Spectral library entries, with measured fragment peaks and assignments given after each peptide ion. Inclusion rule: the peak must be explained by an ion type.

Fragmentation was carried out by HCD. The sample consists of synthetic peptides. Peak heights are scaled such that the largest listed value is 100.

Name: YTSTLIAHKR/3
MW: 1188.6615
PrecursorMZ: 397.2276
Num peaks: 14
136.076 93 immonium Y
175.119 17 y1
237.123 29 a2
265.118 15 b2
369.244 14 y6²⁺
391.228 12 prec-H2O³⁺
391.557 17 prec-NH3³⁺
419.766 18 y7²⁺
440.273 11 y3
463.282 100 y8²⁺
494.284 11 y4-NH3
511.309 28 y4
513.806 70 y9²⁺
624.394 21 y5
How sure: 99%

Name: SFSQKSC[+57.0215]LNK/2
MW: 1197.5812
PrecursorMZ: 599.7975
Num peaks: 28
129.102 21 y1-H2O
133.043 5 immonium C(cam)
147.113 16 y1
207.113 53 a2
216.098 6 int SQ
235.108 37 b2
244.129 5 y2-NH3
261.156 20 y2
322.140 8 b3
374.240 5 y3
432.188 6 b4-H2O
439.233 4 y7²⁺
450.198 7 b4
473.744 5 y8-H2O²⁺
474.237 5 y8-NH3²⁺
482.748 100 y8²⁺
534.272 7 y4
556.283 17 y9²⁺
578.295 6 b5
590.794 66 prec-H2O²⁺
621.303 41 y5
665.327 5 b6
749.398 23 y6
877.456 10 y7
938.442 13 b8
947.466 9 y8-NH3
964.489 39 y8
1052.485 11 b9
How sure: 99%

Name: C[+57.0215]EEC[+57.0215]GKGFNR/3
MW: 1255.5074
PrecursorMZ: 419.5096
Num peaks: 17
133.043 27 a1
175.119 11 y1
186.123 5 int GK
262.086 24 a2
289.161 9 y2
290.080 22 b2
311.176 7 y5²⁺
339.687 27 y6²⁺
401.113 5 b3-H2O
413.506 95 prec-H2O³⁺
436.229 11 y3
475.219 82 y8-H2O²⁺
484.224 100 y8²⁺
493.252 67 y4
539.740 68 y9-H2O²⁺
548.746 73 y9²⁺
678.367 12 y6
How sure: 99%